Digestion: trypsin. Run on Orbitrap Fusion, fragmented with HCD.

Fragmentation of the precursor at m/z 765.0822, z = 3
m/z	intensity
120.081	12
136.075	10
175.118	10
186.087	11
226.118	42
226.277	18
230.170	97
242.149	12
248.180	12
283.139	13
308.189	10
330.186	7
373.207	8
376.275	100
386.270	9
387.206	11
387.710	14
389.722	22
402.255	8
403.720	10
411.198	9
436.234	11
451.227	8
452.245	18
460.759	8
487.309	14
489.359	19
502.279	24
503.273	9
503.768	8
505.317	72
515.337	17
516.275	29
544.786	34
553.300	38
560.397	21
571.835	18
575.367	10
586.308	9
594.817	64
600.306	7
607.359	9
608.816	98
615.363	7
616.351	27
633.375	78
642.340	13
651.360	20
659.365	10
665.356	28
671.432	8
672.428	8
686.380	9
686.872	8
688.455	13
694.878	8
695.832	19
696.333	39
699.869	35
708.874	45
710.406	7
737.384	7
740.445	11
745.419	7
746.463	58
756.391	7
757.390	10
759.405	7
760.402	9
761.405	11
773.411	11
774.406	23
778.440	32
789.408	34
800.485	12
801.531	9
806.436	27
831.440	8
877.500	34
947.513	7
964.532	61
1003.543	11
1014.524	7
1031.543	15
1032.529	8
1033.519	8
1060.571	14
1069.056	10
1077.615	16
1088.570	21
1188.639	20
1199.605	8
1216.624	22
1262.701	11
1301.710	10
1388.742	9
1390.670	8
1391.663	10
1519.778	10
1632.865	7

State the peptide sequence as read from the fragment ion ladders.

The precursor is at m/z 765.0822, its charge is 3+, and its neutral mass is 2292.225 Da.

y series | from C-terminus | start H2O + H+ (19.018):
y1 376.275: +357.257 = K(+229.16)
y2 505.317: +129.042 = E
y3 633.375: +128.058 = Q
y4 746.463: +113.088 = L/I
y5 877.500: +131.037 = M
y6 964.532: +87.032 = S
y7 1077.615: +113.083 = L/I
y9 1262.701: +185.086 = possibly A + N, or G + Q
Step from the final y ion to the whole peptide (MH+): 1030.53 = a stretch that the mass alone does not identify

b series (read from the N-terminus; start 1.007, a proton):
b1 386.270: +385.263 = R with the terminal +229.16
b ion 659.365: +273.095 = possibly C(+57.02) + L/I, or S + W
b ion 806.436: +147.071 = F
b ion 1031.543: +225.107 = possibly P + Q
b ion 1088.570: +57.027 = G
b ion 1216.624: +128.054 = Q

That gives (tmt)-R[gap 273.095]F[gap 225.107]GQLSMLQEK(tmt); these steps do not settle the rest. Read L as L or I.

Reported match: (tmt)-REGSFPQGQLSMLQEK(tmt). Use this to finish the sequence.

EGS weighs 273.096, for the gap of 273.095.
PQ weighs 225.111, for the gap of 225.107.
Peptide mass: 2292.230 Da (calculated).

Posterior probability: 0.99
Peaks accounted for: 376.275 is y1, 505.317 is y2, 633.375 is y3, 746.463 is y4, 877.500 is y5, 964.532 is y6, 1077.615 is y7, 1262.701 is y9, 386.270 is b1, 659.365 is b4, 330.186 is b4 2+, 806.436 is b5, 403.720 is b5 2+, 452.245 is b6 2+, 1031.543 is b7, 516.275 is b7 2+, 1088.570 is b8, 544.786 is b8 2+, 1216.624 is b9, 608.816 is b9 2+, 665.356 is b10 2+, 708.874 is b11 2+, 487.309 is y2-H2O, 615.363 is y3-H2O, 616.351 is y3-NH3, 308.189 is y3-H2O 2+, 947.513 is y6-NH3, 1188.639 is y8-NH3, 686.872 is y10-H2O 2+, 642.340 is b4-NH3, 789.408 is b5-NH3, 1014.524 is b7-NH3, 1199.605 is b9-NH3, 600.306 is b9-NH3 2+, 699.869 is b11-H2O 2+, 778.440 is a5, 1003.543 is a7, 1060.571 is a8, 759.405 is precursor-NH3 3+, 186.087 is internal-QG, 226.118 is internal-PQ, 242.149 is internal-QL, 283.139 is internal-PQG, 411.198 is internal-PQGQ, 120.081 is immonium F, 230.170 is whole tag